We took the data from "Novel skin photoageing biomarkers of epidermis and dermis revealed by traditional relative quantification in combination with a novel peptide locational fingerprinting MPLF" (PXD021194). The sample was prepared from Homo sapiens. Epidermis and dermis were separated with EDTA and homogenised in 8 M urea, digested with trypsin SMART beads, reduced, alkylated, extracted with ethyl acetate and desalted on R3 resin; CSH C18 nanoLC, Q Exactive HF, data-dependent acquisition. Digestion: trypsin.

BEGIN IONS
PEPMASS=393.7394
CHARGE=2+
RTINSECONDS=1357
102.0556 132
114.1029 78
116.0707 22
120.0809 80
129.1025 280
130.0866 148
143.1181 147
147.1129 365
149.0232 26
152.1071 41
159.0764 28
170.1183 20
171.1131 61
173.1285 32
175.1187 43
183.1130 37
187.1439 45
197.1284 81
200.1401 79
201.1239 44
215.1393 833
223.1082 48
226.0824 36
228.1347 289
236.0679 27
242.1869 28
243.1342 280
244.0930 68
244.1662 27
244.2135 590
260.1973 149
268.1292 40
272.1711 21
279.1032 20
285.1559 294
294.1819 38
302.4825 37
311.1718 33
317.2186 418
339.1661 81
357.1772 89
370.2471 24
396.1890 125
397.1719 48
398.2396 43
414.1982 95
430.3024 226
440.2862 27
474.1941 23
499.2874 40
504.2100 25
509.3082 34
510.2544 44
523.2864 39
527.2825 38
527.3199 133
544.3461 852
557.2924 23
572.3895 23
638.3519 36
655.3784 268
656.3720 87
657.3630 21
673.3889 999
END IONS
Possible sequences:
* LENGLLK - tentative
* LENGLIK - tentative
Annotation (first sequence):
immonium E: 102.0556
y1-H2O: 129.1025
y1-NH3: 130.0866
internal GL-CO: 143.1181
y1: 147.1129
internal GL: 171.1131
a2: 215.1393
internal EN-H2O: 226.0824
y2-H2O: 242.1869
b2: 243.1342
internal EN: 244.0930
y2: 260.1973
internal NGL: 285.1559
b3-H2O: 339.1661
b3: 357.1772
b4-H2O: 396.1890
b4-NH3: 397.1719
internal NGLL: 398.2396
b4: 414.1982
y4: 430.3024
a5: 499.2874
b5-NH3: 510.2544
b5: 527.2825
y5-NH3: 527.3199
y5: 544.3461
y6-H2O: 655.3784
y6: 673.3889